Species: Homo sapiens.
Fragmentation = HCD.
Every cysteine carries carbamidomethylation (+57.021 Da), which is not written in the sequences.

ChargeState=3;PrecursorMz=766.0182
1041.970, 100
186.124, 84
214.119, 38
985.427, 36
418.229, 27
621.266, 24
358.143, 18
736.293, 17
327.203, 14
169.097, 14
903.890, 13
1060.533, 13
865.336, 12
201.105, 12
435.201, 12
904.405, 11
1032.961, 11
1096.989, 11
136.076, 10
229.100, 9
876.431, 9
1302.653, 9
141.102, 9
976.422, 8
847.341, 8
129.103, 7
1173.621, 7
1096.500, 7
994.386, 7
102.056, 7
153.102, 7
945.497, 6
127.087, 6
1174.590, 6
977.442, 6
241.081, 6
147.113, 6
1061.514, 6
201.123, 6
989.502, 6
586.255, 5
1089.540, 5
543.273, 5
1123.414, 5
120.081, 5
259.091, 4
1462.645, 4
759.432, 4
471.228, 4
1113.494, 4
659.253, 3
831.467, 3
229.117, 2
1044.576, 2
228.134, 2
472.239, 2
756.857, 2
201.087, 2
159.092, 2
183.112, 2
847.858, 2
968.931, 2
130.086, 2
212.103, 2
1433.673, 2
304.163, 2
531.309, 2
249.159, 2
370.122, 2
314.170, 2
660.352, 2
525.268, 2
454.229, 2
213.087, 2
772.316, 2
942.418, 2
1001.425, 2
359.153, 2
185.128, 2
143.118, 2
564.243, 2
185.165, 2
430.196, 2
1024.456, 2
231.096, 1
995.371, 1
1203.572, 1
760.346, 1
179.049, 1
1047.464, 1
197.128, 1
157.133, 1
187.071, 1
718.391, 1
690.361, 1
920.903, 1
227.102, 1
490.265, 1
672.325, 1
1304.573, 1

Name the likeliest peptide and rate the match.
NVLYIRGVEEEEEDGEMRE
Assignment confidence: 99%

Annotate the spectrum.
  304.16 y2
  435.20 y3
  564.24 y4
  621.27 y5
  736.29 y6
  865.34 y7
  994.39 y8
  1123.41 y9
  847.34 y14++
  903.89 y15++
  985.43 y16++
  1041.97 y17++
  214.12 b2
  327.20 b3
  490.27 b4
  1044.58 b9
  1173.62 b10
  1302.65 b11
  976.42 y16-H2O++
  1032.96 y17-H2O++
  186.12 a2
  760.35 precursor-NH3+++
  187.07 internal GE
  201.12 internal VE-CO
  229.12 internal VE
  231.10 internal EE-CO
  241.08 internal EE-H2O
  259.09 internal EE
  102.06 E immonium
  136.08 Y immonium